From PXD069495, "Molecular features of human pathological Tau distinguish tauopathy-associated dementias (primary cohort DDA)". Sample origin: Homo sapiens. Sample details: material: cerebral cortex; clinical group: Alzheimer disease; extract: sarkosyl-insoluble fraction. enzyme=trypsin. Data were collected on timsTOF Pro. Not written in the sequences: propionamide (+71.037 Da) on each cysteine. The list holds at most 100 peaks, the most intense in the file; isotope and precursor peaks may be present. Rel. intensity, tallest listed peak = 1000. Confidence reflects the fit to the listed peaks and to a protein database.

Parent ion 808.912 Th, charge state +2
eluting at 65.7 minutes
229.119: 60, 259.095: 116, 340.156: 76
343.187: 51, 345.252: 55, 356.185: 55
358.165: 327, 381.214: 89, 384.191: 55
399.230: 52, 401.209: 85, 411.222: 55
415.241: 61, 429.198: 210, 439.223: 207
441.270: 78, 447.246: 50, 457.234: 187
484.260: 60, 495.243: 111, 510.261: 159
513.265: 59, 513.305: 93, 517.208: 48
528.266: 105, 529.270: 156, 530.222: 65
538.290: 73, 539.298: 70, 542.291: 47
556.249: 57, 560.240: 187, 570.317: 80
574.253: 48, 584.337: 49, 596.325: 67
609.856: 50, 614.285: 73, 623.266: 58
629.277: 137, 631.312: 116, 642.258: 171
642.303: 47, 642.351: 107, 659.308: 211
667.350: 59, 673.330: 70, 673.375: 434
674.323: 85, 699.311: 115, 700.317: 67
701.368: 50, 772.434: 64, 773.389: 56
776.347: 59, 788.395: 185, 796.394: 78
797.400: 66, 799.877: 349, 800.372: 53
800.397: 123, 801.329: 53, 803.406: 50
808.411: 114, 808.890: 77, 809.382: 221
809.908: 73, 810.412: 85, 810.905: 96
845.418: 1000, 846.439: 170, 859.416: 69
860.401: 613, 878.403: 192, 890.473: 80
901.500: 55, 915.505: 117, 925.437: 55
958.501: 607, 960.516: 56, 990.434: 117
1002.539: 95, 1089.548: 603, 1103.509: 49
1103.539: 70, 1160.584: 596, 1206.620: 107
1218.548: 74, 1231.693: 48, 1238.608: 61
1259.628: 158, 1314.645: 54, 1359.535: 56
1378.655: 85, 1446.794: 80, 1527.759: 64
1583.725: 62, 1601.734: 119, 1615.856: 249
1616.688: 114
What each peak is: 345.252 y3, 673.375 y6, 788.395 y7, 845.418 y8, 958.501 y9, 1089.548 y10, 1160.584 y11, 1259.628 y12, 259.095 b2, 358.165 b3, 457.234 b4, 528.266 b5, 659.308 b6, 340.156 b3-H2O, 439.223 b4-H2O, 510.261 b5-H2O, 631.312 a6, 800.397 p-NH3²⁺, 229.119 internal EV, 415.241 internal VAMI
Likeliest peptide: EEVVAMIGDGPCVVK, 0.99
Bond coverage: 9 of 14
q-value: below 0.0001
Protein match: Plexin-B1 (PLXNB1, O43157)
Protein positions: 1414-1428